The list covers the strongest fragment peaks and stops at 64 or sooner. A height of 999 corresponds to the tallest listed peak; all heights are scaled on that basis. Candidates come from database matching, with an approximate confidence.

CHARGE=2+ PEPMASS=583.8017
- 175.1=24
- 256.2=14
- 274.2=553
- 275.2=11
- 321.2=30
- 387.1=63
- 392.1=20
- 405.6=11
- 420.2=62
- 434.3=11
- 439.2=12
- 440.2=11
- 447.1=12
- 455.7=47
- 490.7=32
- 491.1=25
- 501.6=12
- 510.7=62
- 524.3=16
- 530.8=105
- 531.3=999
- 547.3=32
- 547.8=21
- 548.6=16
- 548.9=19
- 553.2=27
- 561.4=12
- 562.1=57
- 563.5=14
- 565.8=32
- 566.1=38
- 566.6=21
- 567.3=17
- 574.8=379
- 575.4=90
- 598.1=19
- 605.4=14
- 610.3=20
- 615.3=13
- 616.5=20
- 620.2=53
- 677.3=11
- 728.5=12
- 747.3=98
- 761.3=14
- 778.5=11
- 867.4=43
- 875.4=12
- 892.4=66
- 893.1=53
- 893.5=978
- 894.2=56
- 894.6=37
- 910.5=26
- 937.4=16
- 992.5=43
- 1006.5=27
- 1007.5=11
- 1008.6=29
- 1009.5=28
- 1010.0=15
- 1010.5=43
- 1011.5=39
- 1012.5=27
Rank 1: (tmtpro)-DAEGTDVR [0.99]
Chemical formula: C41[13C]7H80N12[15N]2O19 | Theoretical neutral mass: 1165.5900 Da | Mass error: -1.0 ppm | Intensity explained: 47% | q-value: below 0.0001 | Source protein: uroporphyrinogen-III C-methyltransferase (KY5_4542, A0A291QCP5) | Position in protein: 148-155 | Protein's organism: Streptomyces formicae | Measured neutral mass: 1165.589 Da | Order not shown by the fragments: G4-D6
Marked peaks:
mz,ion
175.1,y1
274.2,y2
420.2,b1
491.1,b2
547.3,y5
574.8,p-H2O++
620.2,b3
747.3,y7
893.5,b6
992.5,b7

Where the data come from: Species: Streptomyces formicae. Digested with trypsin. Spectra were acquired by CID fragmentation; the instrument was Orbitrap Eclipse. MS2 resolution: low (0.5 m/z tolerance).